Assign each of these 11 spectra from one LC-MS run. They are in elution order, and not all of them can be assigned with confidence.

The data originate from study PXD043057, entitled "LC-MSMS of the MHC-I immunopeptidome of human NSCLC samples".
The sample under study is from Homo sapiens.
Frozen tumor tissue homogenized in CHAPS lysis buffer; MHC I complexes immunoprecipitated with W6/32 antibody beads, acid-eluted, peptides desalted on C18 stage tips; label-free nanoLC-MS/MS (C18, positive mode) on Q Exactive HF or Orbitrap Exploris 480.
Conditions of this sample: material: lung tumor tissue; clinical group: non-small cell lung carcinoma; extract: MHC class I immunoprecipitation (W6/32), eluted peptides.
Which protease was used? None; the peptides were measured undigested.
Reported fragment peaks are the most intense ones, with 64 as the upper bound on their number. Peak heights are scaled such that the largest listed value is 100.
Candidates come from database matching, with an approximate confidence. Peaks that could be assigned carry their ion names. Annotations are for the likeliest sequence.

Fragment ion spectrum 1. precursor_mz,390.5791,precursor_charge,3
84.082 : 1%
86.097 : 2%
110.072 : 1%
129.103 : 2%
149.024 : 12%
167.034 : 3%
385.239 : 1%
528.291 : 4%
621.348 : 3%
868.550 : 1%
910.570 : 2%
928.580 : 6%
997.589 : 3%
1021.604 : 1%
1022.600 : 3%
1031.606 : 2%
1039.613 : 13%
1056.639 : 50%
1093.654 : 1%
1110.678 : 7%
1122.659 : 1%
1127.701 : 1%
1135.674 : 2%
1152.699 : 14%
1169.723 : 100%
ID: not identified

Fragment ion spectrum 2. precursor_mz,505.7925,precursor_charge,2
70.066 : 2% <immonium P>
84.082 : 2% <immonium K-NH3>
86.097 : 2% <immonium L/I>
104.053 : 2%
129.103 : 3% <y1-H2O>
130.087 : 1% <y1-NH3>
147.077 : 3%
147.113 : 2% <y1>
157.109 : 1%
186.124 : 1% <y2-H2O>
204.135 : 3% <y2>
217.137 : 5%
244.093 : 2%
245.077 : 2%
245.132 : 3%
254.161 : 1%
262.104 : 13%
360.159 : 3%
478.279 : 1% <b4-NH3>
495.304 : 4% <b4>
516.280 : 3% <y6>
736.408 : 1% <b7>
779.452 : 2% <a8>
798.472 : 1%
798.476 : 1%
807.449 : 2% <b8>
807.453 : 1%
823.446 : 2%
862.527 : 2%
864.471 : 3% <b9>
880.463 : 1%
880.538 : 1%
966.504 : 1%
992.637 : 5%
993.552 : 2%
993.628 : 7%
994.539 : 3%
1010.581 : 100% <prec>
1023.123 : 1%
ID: RLPQPSGAGK, 0.90
Mass error: +3.5 ppm
Explained intensity: 68%
Protein match: Zinc finger C2HC domain-containing protein 1A (ZC2HC1A, Q96GY0)

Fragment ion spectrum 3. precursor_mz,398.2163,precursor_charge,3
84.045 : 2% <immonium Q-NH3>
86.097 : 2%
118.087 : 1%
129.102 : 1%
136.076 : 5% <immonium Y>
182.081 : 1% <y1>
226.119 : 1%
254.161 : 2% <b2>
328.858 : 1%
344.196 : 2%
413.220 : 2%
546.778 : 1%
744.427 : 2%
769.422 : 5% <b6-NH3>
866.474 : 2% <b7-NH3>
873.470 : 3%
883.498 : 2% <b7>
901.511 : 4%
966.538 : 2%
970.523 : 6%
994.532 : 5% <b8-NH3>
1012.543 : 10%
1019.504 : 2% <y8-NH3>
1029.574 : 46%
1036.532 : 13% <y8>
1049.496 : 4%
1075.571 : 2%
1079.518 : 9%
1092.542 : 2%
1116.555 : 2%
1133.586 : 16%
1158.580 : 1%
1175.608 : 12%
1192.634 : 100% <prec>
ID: RPYGRRPQY, 0.90
Mass error: +0.8 ppm
Explained intensity: 51%
Protein match: Y-box-binding protein 1 (YBX1, P67809)

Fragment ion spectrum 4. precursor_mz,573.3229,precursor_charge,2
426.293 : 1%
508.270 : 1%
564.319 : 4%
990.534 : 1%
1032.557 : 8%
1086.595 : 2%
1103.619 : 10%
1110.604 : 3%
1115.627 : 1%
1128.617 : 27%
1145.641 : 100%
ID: no confident match

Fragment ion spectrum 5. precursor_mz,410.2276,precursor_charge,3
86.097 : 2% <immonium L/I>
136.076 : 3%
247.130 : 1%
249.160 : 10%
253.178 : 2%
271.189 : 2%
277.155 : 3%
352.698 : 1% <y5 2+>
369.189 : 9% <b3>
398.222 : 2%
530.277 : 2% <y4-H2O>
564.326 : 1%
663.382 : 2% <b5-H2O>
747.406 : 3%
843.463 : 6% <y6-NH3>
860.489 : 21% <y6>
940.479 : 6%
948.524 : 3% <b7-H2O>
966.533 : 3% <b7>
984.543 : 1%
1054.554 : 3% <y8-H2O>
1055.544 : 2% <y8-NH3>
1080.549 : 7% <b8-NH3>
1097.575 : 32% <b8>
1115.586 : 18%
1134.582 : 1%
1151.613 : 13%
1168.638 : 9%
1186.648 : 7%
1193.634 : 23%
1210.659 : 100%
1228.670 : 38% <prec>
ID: RPDRRERML, 0.99
Mass error: -0.7 ppm
Explained intensity: 39%
Protein match: Inactive glycosyltransferase 25 family member 3 (CERCAM, Q5T4B2)

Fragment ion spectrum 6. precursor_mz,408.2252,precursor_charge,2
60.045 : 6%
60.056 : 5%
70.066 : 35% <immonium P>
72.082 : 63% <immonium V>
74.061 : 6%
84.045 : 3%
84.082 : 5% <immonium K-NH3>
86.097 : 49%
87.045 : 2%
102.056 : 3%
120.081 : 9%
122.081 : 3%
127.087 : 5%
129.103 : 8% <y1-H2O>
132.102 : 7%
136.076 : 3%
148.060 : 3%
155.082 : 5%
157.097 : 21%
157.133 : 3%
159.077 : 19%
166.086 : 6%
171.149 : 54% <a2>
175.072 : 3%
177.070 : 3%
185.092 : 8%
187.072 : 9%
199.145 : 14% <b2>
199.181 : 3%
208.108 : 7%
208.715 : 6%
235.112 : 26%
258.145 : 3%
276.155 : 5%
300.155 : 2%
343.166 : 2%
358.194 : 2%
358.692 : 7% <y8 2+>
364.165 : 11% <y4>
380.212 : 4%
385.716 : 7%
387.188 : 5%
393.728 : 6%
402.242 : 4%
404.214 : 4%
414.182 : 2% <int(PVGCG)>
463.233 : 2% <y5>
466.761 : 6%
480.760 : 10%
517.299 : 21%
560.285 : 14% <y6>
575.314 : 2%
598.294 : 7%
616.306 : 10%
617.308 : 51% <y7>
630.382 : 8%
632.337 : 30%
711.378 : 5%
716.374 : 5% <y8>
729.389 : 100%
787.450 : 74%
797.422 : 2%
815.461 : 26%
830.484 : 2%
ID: VVGPVGCGK, 0.99
Mass error: -1.5 ppm
Explained intensity: 32%
Protein match: ATP-binding cassette sub-family C member 3 (ABCC3, O15438)

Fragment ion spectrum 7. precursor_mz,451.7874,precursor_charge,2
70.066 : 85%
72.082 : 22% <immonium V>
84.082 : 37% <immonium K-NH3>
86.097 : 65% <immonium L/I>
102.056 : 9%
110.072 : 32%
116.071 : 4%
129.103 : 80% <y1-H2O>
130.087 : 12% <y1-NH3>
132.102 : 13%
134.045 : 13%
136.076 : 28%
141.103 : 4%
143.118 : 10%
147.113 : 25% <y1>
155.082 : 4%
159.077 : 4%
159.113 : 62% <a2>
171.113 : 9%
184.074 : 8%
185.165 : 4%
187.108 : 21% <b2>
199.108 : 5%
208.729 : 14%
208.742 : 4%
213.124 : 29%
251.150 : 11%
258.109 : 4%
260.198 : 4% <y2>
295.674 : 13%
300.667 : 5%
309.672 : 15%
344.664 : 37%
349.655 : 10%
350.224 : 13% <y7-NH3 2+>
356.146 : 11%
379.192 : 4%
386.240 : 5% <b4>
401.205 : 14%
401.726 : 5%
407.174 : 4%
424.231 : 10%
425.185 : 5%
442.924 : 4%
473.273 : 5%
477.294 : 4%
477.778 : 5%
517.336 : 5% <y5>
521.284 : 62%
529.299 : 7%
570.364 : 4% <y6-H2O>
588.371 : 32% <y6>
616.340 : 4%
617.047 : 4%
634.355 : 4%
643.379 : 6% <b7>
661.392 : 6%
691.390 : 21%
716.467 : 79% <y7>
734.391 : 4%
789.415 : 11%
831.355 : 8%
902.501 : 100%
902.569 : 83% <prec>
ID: SVKAASVLK, 0.99
Mass error: +0.6 ppm
Explained intensity: 45%
Protein match: Protein kinase C iota type (PRKCI, P41743)

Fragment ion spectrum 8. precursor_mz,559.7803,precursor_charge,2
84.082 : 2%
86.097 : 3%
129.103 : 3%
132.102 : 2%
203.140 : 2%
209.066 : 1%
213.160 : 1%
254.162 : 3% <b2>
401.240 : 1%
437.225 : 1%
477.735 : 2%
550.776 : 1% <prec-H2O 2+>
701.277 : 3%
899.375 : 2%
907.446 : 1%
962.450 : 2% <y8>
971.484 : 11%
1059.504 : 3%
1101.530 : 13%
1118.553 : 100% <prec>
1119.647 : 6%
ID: RPRMPNNSF, 0.70; alternatively FWEDPQLAL, 0.05; alternatively anything else, 0.25

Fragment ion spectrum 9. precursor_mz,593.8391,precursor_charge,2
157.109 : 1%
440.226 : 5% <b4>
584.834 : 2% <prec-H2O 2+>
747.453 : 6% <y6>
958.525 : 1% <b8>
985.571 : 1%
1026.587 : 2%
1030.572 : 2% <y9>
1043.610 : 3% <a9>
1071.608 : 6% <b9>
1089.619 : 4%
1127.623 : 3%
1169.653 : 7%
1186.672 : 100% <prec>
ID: RPADKRSFIP, 0.90
Mass error: +1.5 ppm
Explained intensity: 87%
Protein match: Ribosome biogenesis protein BOP1 (BOP1, Q14137)

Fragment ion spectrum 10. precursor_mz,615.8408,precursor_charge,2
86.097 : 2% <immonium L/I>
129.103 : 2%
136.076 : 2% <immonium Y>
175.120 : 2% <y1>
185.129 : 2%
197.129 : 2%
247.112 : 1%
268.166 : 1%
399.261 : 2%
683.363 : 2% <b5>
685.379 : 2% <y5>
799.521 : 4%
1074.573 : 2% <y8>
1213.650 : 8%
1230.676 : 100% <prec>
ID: RLFEHPLYR, 0.90
Mass error: +0.1 ppm
Explained intensity: 83%
Protein match: Extracellular serine/threonine protein kinase FAM20C (FAM20C, Q8IXL6)

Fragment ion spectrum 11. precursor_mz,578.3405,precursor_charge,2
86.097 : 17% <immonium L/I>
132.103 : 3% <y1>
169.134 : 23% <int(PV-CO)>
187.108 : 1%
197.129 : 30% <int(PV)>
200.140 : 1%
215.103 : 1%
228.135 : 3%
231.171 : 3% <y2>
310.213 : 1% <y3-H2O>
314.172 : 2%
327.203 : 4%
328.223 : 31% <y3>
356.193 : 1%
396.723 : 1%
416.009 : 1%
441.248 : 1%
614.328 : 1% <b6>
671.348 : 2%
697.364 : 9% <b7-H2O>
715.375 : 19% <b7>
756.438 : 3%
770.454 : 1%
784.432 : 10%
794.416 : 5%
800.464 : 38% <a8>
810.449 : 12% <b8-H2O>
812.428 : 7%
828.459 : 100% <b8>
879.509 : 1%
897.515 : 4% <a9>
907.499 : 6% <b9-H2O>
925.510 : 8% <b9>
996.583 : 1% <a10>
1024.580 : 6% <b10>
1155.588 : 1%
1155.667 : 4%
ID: SPRTATTLPVL, 0.99
Mass error: +0.5 ppm
Explained intensity: 85%
Protein match: Mucin-5B (MUC5B, Q9HC84)